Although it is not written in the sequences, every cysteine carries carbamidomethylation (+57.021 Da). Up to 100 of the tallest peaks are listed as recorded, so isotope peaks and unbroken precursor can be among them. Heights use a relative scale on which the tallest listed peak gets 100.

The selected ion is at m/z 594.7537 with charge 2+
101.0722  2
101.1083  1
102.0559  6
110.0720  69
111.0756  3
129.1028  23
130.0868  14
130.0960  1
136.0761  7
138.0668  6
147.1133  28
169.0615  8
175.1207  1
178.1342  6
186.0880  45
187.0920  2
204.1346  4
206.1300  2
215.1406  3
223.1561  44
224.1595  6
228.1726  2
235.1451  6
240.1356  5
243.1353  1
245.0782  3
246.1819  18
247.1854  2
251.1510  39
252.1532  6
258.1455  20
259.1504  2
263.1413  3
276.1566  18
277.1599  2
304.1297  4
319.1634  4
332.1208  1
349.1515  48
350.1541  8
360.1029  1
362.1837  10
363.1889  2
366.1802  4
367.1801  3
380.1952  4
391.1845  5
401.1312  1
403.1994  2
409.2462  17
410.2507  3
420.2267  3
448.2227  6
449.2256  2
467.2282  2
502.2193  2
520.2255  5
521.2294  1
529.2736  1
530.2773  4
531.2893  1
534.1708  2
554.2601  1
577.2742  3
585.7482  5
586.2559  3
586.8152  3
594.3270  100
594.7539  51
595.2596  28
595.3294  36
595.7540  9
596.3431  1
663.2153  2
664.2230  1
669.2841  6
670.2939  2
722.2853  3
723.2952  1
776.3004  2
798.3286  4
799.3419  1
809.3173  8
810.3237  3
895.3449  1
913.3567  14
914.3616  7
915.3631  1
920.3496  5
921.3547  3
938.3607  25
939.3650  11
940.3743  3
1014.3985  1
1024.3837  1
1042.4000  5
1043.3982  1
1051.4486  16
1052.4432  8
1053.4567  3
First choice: HLESSDEDEK 0.99
Cleavages seen: 9 of 9 | Taxon: Homo sapiens
Labelled peaks: 110.0720 is imm(H) | 594.7539 is parent^2 | 223.1561 is a2 | 251.1510 is b2 | 595.2596 is parent^2 isotope | 147.1133 is y1 | 938.3607 is y8 | 129.1028 is y1-H2O | 258.1455 is y2-H2O | 276.1566 is y2 | 1051.4486 is y9 | 130.0868 is y1-NH3 | 913.3567 is b8 | 939.3650 is y8 isotope | 362.1837 is b3-H2O | 1052.4432 is y9 isotope | 809.3173 is y7 | 914.3616 is b8 isotope | 669.2841 is b6 | 102.0559 is imm(E) | 252.1532 is b2 isotope | 224.1595 is a2 isotope | 920.3496 is y8-H2O | 585.7482 is parent-H2O^2 | 520.2255 is y4 | 391.1845 is y3 | 1042.4000 is b9 | 380.1952 is b3 | 798.3286 is b7 | 921.3547 is y8-H2O isotope | 940.3743 is y8 2nd isotope | 722.2853 is y6 | 111.0756 is imm(H) isotope | 810.3237 is y7 isotope | 245.0782 is internal DE | 215.1406 is internal LE-CO | 277.1599 is y2 isotope | 363.1889 is b3-H2O isotope | 259.1504 is y2-H2O isotope | 502.2193 is y4-H2O | 467.2282 is b4 | 521.2294 is y4 isotope | 101.1083 is imm(K) | 895.3449 is b8-H2O | 243.1353 is internal LE | 1043.3982 is b9 isotope | 1014.3985 is a9 | 554.2601 is b5 | 915.3631 is b8 2nd isotope | 360.1029 is internal DED | 723.2952 is y6 isotope | 1024.3837 is b9-H2O

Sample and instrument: The sample was obtained from Homo sapiens. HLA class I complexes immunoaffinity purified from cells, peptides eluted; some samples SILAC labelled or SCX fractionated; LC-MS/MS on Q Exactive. Experimental condition: material: cells; extract: HLA class I bound peptides (immunoprecipitation); fraction: SCX fraction 1. Peptide fragmentation: HCD.